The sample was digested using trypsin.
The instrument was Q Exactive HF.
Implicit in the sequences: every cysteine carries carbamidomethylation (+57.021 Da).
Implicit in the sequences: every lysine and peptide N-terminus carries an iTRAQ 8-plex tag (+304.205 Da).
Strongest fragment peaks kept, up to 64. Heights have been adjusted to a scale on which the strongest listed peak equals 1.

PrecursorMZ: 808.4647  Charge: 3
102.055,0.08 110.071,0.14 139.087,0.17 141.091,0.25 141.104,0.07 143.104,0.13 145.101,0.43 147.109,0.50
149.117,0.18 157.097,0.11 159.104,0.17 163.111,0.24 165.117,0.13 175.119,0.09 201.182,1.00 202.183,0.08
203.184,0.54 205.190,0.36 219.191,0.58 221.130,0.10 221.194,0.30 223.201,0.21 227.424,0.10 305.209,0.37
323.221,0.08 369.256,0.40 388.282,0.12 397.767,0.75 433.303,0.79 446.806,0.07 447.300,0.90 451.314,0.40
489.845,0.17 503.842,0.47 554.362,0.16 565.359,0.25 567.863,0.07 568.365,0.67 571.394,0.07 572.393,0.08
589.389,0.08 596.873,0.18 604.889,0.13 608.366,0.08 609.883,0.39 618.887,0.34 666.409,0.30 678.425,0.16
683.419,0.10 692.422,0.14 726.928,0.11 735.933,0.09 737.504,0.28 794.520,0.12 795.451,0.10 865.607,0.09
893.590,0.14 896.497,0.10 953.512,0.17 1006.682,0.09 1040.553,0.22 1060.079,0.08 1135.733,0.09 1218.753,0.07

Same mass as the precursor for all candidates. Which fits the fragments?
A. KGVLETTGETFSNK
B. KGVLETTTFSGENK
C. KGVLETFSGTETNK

Which one? C, KGVLETFSGTETNK.

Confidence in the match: 0.99
What each peak is: 447.300 -> b3^2; 433.303 -> y1-H2O; 397.767 -> b2^2; 568.365 -> b5^2; 503.842 -> b4^2; 451.314 -> y1; 369.256 -> b1^2; 609.883 -> b6-H2O^2; 305.209 -> intact tag; 618.887 -> b6^2; 666.409 -> y3; 737.504 -> b1; 565.359 -> y2; 1040.553 -> y7; 953.512 -> y6; 692.422 -> b7^2; 893.590 -> b3; 794.520 -> b2; 726.928 -> b8-H2O^2; 157.097 -> internal-GV; 683.419 -> b7-H2O^2; 795.451 -> y4; 896.497 -> y5; 735.933 -> b8^2; 1006.682 -> b4; 1135.733 -> b5; 865.607 -> a3; 102.055 -> Imm-E; 1218.753 -> b6-H2O